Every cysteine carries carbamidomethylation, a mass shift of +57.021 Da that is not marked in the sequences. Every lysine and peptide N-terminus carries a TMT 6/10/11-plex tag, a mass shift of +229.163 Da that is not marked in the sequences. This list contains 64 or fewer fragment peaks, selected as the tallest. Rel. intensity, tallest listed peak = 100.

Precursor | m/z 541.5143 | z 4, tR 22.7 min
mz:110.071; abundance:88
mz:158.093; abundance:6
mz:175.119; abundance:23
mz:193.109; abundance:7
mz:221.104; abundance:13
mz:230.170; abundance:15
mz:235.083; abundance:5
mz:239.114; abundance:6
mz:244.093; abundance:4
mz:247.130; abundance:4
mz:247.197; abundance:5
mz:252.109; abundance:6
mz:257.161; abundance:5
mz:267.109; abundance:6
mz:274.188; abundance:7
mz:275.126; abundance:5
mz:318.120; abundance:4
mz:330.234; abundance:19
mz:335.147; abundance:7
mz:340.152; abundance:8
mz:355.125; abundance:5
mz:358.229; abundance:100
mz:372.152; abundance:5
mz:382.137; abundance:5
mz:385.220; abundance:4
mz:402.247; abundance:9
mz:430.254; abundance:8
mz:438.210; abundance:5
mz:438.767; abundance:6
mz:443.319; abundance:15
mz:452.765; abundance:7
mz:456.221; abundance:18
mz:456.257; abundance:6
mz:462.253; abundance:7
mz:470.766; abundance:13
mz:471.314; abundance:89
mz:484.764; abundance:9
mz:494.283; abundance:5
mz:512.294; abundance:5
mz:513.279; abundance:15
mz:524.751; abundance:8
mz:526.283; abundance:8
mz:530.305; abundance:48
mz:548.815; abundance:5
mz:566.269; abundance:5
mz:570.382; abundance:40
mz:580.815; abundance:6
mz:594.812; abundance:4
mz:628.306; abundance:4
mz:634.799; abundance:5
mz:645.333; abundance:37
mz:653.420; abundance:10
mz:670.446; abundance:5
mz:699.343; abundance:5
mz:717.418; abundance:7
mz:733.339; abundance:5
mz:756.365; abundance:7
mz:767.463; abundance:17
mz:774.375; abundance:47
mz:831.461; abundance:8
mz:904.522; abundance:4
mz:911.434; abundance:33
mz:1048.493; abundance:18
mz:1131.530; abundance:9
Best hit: QLVM[+15.9949]NHM[+15.9949]HHEDQQVR
Confidence: very strong, 99%
Modified residues: oxidation on M4 and oxidation on M7 | Chemical formula: C86[13C]4H144N29[15N]O28S2 | Theoretical neutral mass: 2162.0312 Da | Cleavages seen: 14 of 14 | From protein: V-type proton ATPase subunit H (Atp6v1h, Q8BVE3) | Measured neutral mass: 2162.028 Da | Stretches of unproven order: none
Peak assignments:
- 110.071: immonium H
- 158.093: y1-NH3
- 175.119: y1
- 230.170: tag ion
- 239.114: int HE-CO
- 244.093: int DQ
- 247.130: int HH-CO
- 252.109: int NH
- 257.161: y2-NH3
- 267.109: int HE
- 274.188: y2
- 275.126: int HH
- 330.234: a1
- 358.229: b1
- 372.152: int DQQ
- 382.137: int HED
- 385.220: y3-NH3
- 402.247: y3
- 443.319: a2
- 456.221: y7++
- 471.314: b2
- 484.764: b6++
- 512.294: y4-H2O
- 513.279: y4-NH3
- 524.751: y8++
- 530.305: y4
- 570.382: b3
- 628.306: y5-NH3
- 645.333: y5
- 653.420: b4-CH4SO
- 717.418: b4
- 756.365: y6-H2O
- 767.463: b5-CH4SO
- 774.375: y6
- 831.461: b5
- 904.522: b6-CH4SO
- 911.434: y7
- 1048.493: y8
- 1131.530: y9-CH4SO

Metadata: Taxonomy: Mus musculus. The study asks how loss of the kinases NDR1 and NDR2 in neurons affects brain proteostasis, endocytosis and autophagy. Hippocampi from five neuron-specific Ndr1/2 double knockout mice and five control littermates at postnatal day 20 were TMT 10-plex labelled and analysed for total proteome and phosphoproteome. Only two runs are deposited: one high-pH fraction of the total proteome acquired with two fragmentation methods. Experimental condition: strain: C57BL/6J background; material: hippocampus; time: postnatal day 20; extract: total proteome (phospho-enrichment flow-through), high-pH reversed-phase fraction; tmt mix: 5 control and 5 Ndr1/2 double knockout hippocampi; fraction: high-pH fraction 4. Protein cleavage by trypsin. The spectra come from Orbitrap Eclipse, and fragmentation was by HCD.